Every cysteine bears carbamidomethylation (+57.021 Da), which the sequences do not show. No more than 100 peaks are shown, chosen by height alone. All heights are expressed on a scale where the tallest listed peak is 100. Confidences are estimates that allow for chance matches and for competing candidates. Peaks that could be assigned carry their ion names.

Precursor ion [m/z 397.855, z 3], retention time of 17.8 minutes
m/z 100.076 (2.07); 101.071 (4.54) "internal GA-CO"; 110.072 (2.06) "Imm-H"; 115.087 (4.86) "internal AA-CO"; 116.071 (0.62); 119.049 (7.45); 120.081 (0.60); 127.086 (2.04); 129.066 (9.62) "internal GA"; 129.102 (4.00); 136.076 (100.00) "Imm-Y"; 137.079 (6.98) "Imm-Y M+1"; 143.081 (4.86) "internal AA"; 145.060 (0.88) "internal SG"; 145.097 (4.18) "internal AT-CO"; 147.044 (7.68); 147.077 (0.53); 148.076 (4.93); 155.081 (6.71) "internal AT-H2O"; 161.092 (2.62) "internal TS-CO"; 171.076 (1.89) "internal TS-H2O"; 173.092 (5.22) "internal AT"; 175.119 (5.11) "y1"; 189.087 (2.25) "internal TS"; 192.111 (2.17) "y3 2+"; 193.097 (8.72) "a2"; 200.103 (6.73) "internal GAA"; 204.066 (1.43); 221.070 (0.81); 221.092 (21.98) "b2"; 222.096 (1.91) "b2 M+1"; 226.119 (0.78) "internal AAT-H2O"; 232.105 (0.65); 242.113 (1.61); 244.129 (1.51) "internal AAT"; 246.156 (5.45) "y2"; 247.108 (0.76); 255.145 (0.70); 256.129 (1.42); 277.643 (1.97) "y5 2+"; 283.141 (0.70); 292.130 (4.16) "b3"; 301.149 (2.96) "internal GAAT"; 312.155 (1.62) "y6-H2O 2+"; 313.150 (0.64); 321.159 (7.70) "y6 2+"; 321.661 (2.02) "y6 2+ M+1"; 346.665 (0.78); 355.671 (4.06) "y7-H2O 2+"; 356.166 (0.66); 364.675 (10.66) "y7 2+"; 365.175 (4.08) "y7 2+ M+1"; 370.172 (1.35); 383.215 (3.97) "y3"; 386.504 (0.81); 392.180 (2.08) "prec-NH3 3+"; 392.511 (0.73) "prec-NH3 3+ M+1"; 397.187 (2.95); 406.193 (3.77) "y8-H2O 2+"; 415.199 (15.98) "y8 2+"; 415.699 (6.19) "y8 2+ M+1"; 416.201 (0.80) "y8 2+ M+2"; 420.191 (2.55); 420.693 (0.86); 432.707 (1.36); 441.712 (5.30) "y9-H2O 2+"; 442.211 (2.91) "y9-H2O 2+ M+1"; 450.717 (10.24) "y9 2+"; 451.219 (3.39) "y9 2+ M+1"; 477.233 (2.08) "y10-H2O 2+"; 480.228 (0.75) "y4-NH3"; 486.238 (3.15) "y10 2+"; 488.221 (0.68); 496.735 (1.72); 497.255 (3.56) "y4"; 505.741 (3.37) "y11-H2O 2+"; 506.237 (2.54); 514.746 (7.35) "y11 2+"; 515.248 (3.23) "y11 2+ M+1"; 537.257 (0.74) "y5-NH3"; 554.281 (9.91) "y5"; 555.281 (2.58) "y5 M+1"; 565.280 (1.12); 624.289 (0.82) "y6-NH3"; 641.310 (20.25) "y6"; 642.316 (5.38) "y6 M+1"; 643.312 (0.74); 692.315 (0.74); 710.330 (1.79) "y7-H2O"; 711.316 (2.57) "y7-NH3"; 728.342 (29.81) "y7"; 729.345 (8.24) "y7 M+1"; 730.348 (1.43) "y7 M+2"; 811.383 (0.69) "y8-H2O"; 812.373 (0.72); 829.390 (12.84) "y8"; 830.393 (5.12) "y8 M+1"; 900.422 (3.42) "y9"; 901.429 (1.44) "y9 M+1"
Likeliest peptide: YGAATSSGNHAR - 99%
Formula: C48H74N18O18
Theoretical neutral mass: 1190.5428 Da
Explained intensity: 88%
Cleavages seen: 11 of 11
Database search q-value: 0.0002
Observed mass: 1190.543 Da
Stretches of unproven order: none

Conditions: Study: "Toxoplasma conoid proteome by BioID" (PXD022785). Sampled organism(s): Toxoplasma gondii RH. Experimental condition: strain: RH Δku80 TATi; material: tachyzoites; treatment: biotin; dose: 150 µM; time: 24 h; medium: ED1 medium in human foreskin fibroblasts; extract: streptavidin pulldown. Digested with trypsin. MS used: Q Exactive.